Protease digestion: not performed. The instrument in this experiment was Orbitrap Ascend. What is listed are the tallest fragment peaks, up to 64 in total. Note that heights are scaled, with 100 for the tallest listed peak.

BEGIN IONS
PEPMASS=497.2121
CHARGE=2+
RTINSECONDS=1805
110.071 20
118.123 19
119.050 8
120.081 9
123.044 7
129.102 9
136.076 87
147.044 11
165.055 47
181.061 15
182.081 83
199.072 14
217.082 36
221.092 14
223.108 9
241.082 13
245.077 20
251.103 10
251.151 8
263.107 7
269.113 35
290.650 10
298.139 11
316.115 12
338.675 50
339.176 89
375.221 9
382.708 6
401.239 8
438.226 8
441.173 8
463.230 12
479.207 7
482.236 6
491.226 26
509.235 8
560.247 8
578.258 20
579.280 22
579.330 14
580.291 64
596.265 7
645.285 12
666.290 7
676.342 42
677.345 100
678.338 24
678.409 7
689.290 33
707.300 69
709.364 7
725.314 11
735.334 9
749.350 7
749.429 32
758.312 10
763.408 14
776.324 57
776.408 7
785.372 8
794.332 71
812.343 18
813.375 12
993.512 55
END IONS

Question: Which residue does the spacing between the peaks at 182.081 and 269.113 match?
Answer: For a gap of 87.032, the match is serine (S), with residue mass 87.032.

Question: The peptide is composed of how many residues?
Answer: 8 residues.

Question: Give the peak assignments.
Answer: 136.076 imm. Y; 182.081 y1; 794.332 b7-18; 707.300 b6-18; 269.113 y2; 491.226 b4-18; 578.258 b5-18; 110.071 imm. H; 812.343 b7; 241.082 b2-18; 725.314 b6; 251.103 y2-18; 735.334 y6; 509.235 b4; 441.173 int HSES; 596.265 b5

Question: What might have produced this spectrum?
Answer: EEIHSESY [confident]